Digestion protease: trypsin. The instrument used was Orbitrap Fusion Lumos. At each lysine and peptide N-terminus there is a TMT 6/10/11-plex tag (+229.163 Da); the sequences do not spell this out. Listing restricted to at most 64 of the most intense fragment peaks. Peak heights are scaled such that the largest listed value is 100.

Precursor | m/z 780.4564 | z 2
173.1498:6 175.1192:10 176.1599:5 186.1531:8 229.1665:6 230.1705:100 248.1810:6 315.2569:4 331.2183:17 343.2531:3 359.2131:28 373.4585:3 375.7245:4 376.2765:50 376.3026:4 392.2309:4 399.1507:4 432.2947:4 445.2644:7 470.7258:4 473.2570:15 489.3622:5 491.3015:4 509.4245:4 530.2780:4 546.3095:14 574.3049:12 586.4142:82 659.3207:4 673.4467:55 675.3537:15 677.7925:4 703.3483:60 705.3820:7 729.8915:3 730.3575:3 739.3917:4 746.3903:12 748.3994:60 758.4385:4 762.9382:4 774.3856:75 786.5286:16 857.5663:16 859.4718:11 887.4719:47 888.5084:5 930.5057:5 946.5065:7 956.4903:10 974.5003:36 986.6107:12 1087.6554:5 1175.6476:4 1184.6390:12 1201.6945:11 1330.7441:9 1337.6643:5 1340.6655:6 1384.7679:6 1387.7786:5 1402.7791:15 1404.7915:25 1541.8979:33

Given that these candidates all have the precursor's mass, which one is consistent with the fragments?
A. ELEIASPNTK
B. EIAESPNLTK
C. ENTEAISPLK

Final answer: C, ENTEAISPLK. Ion types: b and y; matched: 4 for A, 4 for B and 17 for C.

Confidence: 0.99
Annotated peaks:
tag ion 230.17
y3 586.41
b5 774.39
b4 703.35
y4 673.45
y1 376.28
b6 887.47
b7 974.50
b1 359.21
a1 331.22
y6 857.57
y5 786.53
b2 473.26
a4 675.35
a3 546.31
b9 1184.64
y7 986.61
a5 746.39
b3 574.30
a6 859.47
y9 1201.69
b7-H2O 956.49
a2 445.26
a7 946.51
y2 489.36
y8 1087.66